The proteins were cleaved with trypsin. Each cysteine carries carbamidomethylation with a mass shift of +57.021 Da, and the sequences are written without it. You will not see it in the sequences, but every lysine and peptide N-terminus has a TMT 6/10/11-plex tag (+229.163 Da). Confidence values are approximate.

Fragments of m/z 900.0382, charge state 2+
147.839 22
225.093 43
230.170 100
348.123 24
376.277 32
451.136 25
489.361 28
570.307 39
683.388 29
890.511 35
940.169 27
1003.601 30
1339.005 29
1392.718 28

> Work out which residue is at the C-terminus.
K (lysine).

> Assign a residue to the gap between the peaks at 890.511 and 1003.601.
The gap equals 113.090 and corresponds to leucine or isoleucine (L/I), which has a residue mass of 113.084.

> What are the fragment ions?
y1+ +K = 376.277, y2+ +L = 489.361, y7+ = 890.511, y8+ +L = 1003.601, b3+ +PEN = 570.307, b4+ +L = 683.388, tag ion = 230.170

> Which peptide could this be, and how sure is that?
{"PENLLLGSAGELK": "99%"}